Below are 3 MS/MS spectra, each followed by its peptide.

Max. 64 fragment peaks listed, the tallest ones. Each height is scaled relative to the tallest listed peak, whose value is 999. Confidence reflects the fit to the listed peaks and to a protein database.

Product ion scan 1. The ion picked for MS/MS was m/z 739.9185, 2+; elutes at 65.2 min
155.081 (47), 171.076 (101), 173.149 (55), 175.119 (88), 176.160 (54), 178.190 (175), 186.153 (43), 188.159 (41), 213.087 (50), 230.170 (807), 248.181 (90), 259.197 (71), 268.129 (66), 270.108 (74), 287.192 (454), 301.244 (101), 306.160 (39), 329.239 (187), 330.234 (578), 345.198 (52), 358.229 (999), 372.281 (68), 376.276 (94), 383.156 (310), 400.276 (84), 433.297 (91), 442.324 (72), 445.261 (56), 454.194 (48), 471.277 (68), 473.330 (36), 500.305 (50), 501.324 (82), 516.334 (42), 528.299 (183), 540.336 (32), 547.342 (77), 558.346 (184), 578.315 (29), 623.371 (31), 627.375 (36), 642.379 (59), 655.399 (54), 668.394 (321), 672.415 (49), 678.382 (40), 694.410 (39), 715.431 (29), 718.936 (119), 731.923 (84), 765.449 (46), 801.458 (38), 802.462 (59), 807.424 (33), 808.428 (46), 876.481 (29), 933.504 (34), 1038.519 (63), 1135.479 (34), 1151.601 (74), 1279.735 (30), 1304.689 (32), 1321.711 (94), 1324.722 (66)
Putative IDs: {"[+229.1629]-VITEEMNGK[+229.1629]": "90%"}
PTMs: a TMT 6/10/11-plex tag on the N-terminus and a TMT 6/10/11-plex tag on K9; Chemical formula: C58[13C]8H113N13[15N]2O20S; Precursor mass error: +0.6 ppm; Intensity explained: 22%; Observed mass: 1477.822 Da; Order not shown by the fragments: T3-E4
Assigned peaks: whole tag 230.17 | a1 301.24 | b1 329.24 | y1 376.28 | y2 433.30 | b2 442.32 | y3 547.34 | b4 672.42 | y4 678.38 | b5 801.46 | y5 807.42

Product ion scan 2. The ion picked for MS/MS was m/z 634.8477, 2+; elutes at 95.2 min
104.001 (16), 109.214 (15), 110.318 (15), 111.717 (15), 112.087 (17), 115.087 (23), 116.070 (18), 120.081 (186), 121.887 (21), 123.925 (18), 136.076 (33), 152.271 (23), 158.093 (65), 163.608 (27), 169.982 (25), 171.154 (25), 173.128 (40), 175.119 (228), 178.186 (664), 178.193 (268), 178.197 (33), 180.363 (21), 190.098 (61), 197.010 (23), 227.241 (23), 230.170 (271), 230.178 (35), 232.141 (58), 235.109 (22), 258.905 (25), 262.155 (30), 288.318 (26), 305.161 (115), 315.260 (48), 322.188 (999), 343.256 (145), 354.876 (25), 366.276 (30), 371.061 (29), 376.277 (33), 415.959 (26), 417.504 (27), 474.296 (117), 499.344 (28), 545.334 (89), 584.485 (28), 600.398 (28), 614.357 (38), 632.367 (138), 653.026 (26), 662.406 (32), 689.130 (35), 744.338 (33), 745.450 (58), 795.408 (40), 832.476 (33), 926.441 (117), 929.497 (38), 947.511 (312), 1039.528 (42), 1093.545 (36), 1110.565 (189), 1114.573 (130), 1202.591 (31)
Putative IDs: {"[+229.1629]-LMASLSDFR": "99%"}
PTMs: a TMT 6/10/11-plex tag on the N-terminus; Chemical formula: C53[13C]4H94N13[15N]O16S; Precursor mass error: +0.9 ppm; Intensity explained: 56%; Observed mass: 1267.681 Da; Order not shown by the fragments: none
Assigned peaks: immonium R-NH3 112.09 | immonium F 120.08 | y1-NH3 158.09 | y1 175.12 | whole tag 230.17 | y2-NH3 305.16 | a1 315.26 | y2 322.19 | b1 343.26 | b2 474.30 | b3 545.33 | b4-H2O 614.36 | b4 632.37 | b5 745.45 | y7 795.41 | b6 832.48 | y8 926.44 | b7-H2O 929.50 | b7 947.51

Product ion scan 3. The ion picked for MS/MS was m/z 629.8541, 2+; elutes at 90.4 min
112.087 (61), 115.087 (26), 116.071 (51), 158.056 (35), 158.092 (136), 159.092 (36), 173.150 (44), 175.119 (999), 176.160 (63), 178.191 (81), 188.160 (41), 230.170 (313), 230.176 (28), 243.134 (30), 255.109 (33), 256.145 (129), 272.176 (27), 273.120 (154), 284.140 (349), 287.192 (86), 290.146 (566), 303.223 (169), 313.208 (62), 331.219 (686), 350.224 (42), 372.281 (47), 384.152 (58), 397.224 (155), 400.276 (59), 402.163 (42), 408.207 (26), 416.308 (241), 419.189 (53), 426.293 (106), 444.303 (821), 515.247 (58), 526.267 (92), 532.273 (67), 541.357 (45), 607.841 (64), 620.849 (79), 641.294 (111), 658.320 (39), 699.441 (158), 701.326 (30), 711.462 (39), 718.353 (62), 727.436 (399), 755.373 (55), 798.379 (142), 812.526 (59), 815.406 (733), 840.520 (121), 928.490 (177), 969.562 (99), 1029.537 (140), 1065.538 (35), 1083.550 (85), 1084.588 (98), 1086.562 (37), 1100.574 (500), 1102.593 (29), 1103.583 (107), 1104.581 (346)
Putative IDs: {"[+229.1629]-TIPWLEDR": "99%"}
PTMs: a TMT 6/10/11-plex tag on the N-terminus; Chemical formula: C55[13C]4H92N13[15N]O16; Precursor mass error: +1.3 ppm; Intensity explained: 77%; Observed mass: 1257.694 Da; Order not shown by the fragments: none
Assigned peaks: immonium R-NH3 112.09 | y1-NH3 158.09 | immonium W 159.09 | y1 175.12 | whole tag 230.17 | int(LE) 243.13 | int(PW-CO) 256.15 | y2-NH3 273.12 | int(PW) 284.14 | y2 290.15 | a1 303.22 | b1 331.22 | int(IPW) 397.22 | y3-NH3 402.16 | y6++ 408.21 | a2 416.31 | y3 419.19 | b2-H2O 426.29 | b2 444.30 | y4-NH3 515.25 | int(PWLE) 526.27 | y4 532.27 | b3 541.36 | precursor-H2O++ 620.85 | int(PWLED) 641.29 | a4 699.44 | y5-NH3 701.33 | y5 718.35 | b4 727.44 | y6-NH3 798.38 | a5 812.53 | y6 815.41 | b5 840.52 | y7 928.49 | b6 969.56 | b7 1084.59

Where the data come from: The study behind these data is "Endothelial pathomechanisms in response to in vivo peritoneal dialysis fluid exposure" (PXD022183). Sample organism: Homo sapiens. The study examines how exposure to conventional glucose-based peritoneal dialysis fluid changes the proteome of peritoneal vascular endothelium. Omental arterioles were micro-dissected from biopsies of children on peritoneal dialysis and of age-matched controls with normal renal function, then compared by TMT multiplexed proteomics; a parallel in vitro endothelial cell model tested dialysis fluid with and without alanyl-glutamine. Proteins were digested with trypsin. The instrument was Q Exactive, and the fragmentation method was HCD.